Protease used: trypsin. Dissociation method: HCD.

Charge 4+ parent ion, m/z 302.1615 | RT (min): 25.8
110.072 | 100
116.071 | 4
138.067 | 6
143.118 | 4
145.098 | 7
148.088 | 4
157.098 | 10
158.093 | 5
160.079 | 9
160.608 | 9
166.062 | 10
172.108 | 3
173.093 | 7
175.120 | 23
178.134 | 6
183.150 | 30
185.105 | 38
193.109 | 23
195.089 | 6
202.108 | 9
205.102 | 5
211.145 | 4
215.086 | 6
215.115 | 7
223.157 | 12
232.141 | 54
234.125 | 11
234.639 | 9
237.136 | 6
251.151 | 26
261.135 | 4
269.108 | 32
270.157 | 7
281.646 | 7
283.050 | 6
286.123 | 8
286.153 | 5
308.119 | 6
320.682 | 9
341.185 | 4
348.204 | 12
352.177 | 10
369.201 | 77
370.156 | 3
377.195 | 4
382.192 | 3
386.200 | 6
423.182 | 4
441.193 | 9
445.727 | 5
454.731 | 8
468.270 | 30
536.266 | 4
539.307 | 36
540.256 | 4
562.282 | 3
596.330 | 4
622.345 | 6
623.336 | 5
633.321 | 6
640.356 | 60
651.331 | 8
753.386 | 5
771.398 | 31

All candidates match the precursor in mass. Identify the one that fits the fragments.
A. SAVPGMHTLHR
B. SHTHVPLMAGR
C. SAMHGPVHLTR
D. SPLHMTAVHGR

Choice D, SPLHMTAVHGR. Counting the matched b and y ions gives 1 for A, 3 for B, 1 for C and 14 for D.

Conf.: 0.99
What each peak is:
| m/z | ion |
|---|---|
| 110.072 | immonium H |
| 145.098 | TA-CO internal |
| 157.098 | a2+ |
| 158.093 | y1-NH3+ |
| 173.093 | TA internal |
| 175.120 | y1+ |
| 183.150 | PL-CO internal |
| 185.105 | y3++ |
| 195.089 | HG internal |
| 211.145 | PL internal |
| 215.115 | y2-NH3+ |
| 223.157 | LH-CO internal |
| 232.141 | y2+ |
| 234.639 | y4++ |
| 237.136 | VH internal |
| 251.151 | LH internal |
| 269.108 | HM internal |
| 270.157 | y5++ |
| 320.682 | y6++ |
| 341.185 | y9+++ |
| 348.204 | PLH internal |
| 352.177 | y3-NH3+ |
| 369.201 | y3+ |
| 370.156 | HMT internal |
| 377.195 | y7-H2O++ |
| 382.192 | LHM internal |
| 386.200 | y7++ |
| 441.193 | HMTA internal |
| 445.727 | y8-H2O++ |
| 454.731 | y8++ |
| 468.270 | y4+ |
| 539.307 | y5+ |
| 622.345 | y6-H2O+ |
| 640.356 | y6+ |
| 651.331 | PLHMTA internal |
| 753.386 | y7-H2O+ |
| 771.398 | y7+ |